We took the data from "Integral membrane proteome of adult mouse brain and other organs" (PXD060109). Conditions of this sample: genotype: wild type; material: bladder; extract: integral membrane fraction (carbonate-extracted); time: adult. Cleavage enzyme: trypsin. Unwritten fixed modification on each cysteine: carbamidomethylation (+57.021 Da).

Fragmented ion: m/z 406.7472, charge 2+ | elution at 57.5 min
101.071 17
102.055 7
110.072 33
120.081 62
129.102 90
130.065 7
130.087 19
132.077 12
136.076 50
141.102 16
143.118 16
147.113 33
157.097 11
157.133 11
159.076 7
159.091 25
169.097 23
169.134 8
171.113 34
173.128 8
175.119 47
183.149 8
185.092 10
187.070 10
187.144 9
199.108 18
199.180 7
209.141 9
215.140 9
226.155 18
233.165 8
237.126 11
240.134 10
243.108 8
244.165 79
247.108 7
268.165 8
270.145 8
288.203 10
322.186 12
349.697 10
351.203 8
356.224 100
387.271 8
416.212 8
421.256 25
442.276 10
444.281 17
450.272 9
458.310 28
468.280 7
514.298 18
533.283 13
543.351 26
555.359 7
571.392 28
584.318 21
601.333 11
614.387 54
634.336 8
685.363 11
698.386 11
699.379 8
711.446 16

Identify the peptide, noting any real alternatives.
TPAVSLPK
Match confidence: high, 99%

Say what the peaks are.
129.102 (y1-H2O), 130.087 (y1-NH3), 147.113 (y1), 171.113 (a2), 199.108 (b2), 226.155 (y2-H2O), 244.165 (y2), 268.165 (int(PAV)), 270.145 (b3), 351.203 (b4-H2O), 356.224 (y7^2), 444.281 (y4), 468.280 (int(PAVSL)), 543.351 (y5), 614.387 (y6), 711.446 (y7)

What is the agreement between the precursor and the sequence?
The expected m/z is 406.7475, making the error -0.6 ppm.

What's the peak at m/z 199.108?
You are looking at b2 at m/z 199.108, which corresponds to the first 2 residues (TP), charge 1+.

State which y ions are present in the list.
y1, y2, y4, y5, y6 and y7.

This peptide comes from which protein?
Synaptotagmin-like protein 2 (Sytl2, Q99N50), residues 149 to 156.